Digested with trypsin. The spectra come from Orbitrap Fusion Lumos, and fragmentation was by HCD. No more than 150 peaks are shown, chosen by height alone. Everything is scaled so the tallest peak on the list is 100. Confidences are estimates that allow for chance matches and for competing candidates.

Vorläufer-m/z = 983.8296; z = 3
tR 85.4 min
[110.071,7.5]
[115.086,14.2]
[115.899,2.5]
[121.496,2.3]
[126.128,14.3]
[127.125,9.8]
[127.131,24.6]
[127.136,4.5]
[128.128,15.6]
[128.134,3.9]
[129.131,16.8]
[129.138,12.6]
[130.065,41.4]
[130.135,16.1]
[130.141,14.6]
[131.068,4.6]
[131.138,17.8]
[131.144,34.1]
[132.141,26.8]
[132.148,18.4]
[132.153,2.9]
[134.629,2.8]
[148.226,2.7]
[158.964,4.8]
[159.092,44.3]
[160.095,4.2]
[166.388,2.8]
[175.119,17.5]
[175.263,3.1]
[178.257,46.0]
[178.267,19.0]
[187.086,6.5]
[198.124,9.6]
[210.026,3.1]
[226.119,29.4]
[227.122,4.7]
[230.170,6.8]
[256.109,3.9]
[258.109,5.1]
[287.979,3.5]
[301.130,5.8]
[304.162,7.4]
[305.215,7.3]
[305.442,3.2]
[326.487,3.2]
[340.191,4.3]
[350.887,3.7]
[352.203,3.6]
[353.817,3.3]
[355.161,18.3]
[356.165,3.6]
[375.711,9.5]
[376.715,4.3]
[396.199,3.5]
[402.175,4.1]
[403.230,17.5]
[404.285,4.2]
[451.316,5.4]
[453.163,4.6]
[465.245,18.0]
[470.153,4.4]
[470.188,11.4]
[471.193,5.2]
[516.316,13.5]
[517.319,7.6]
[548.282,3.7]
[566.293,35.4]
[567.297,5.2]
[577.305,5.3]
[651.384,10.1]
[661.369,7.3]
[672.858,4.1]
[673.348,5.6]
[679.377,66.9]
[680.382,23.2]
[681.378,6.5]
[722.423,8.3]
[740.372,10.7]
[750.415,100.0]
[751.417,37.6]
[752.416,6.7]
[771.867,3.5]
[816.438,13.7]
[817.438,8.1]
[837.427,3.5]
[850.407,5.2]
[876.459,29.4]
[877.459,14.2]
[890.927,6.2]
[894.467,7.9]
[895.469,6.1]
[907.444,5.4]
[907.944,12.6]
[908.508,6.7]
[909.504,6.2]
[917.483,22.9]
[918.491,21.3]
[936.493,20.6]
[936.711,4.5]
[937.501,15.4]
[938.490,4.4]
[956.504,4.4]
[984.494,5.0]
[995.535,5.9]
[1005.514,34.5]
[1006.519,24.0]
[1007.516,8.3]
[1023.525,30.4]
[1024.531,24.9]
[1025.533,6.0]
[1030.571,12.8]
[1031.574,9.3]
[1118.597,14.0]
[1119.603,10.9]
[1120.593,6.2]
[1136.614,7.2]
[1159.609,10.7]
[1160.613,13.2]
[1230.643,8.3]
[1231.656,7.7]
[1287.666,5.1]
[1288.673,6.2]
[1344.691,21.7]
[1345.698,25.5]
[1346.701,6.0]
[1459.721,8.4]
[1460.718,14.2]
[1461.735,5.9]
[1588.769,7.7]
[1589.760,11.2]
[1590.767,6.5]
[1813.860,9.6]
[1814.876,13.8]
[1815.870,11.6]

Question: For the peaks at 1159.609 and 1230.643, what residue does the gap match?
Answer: The interval measures 71.034 and matches alanine (A), residue mass 71.037.

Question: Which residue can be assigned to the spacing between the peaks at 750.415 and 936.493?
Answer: The interval measures 186.078 and matches tryptophan (W), residue mass 186.079.

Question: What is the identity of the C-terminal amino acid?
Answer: R, that is, arginine.

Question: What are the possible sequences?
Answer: (+304.21)-C(+57.02)TLAWSLPQEDGGAEITHYIVER (confidence 99%)

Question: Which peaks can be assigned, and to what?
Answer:
| m/z | ion |
|---|---|
| 750.415 | b4 |
| 679.377 | b3 |
| 159.092 | imm W |
| 751.417 | b4 isotope |
| 566.293 | b2 |
| 1005.514 | b6-H2O |
| 131.144 | reporter ion |
| 1023.525 | b6 |
| 226.119 | internal-PQ |
| 132.141 | reporter ion |
| 1345.698 | y12 isotope |
| 1024.531 | b6 isotope |
| 127.131 | reporter ion |
| 1006.519 | b6-H2O isotope |
| 680.382 | b3 isotope |
| 917.483 | y7 |
| 1344.691 | y12 |
| 918.491 | y7 isotope |
| 936.493 | b5 |
| 132.148 | reporter ion |
| 355.161 | internal-PQE |
| 465.245 | b1 |
| 131.138 | reporter ion |
| 175.119 | y1 |
| 403.230 | y3 |
| 129.131 | reporter ion |
| 130.135 | reporter ion |
| 128.128 | reporter ion |
| 937.501 | b5 isotope |
| 130.141 | reporter ion |
| 126.128 | reporter ion |
| 1460.718 | y13 isotope |
| 1118.597 | b7-H2O |
| 1814.876 | y16 isotope |
| 816.438 | y6 |
| 516.316 | y4 |
| 1160.613 | y9 isotope |
| 1030.571 | y8 |
| 129.138 | reporter ion |
| 1815.870 | y16 2nd isotope |
| 470.188 | internal-PQED |
| 1589.760 | y14 isotope |
| 1119.603 | b7-H2O isotope |
| 1159.609 | y9 |
| 651.384 | a3 |
| 127.125 | reporter ion |
| 198.124 | internal-PQ-CO |
| 1813.860 | y16 |
| 1031.574 | y8 isotope |
| 1459.721 | y13 |
| 1007.516 | b6-H2O 2nd isotope |
| 722.423 | a4 |
| 1230.643 | y10 |
| 817.438 | y6 isotope |
| 1588.769 | y14 |
| 1231.656 | y10 isotope |
| 517.319 | y4 isotope |
| 110.071 | imm H |
| 304.162 | y2 |
| 661.369 | b3-H2O |
| 305.215 | whole tag |
| 1136.614 | b7 |
| 752.416 | b4 2nd isotope |
| 1590.767 | y14 2nd isotope |
| 681.378 | b3 2nd isotope |
| 1288.673 | y11 isotope |
| 1025.533 | b6 2nd isotope |
| 1346.701 | y12 2nd isotope |
| 995.535 | a6 |
| 301.130 | internal-HY |
| 907.444 | y16 2+ |
| 850.407 | y15-NH3 2+ |
| 567.297 | b2 isotope |
| 471.193 | internal-PQED isotope |
| 1287.666 | y11 |
| 258.109 | internal-QE |
| 227.122 | internal-PQ isotope |
| 127.136 | reporter ion |
| 340.191 | y5 2+ |
| 160.095 | imm W isotope |
| 402.175 | internal-THY |
| 128.134 | reporter ion |
| 548.282 | b2-H2O |
| 356.165 | internal-PQE isotope |
| 132.153 | reporter ion |

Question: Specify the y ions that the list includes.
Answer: y1, y2, y3, y4, y5, y6, y7, y8, y9, y10, y11, y12, y13, y14 and y16.

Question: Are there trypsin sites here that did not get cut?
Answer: No, none.

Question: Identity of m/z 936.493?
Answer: At m/z 936.493: b5, corresponding to the first 5 residues (CTLAW), charge 1+.

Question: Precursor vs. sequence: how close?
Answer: The m/z should be 983.8294 in theory, so the error is +0.2 ppm.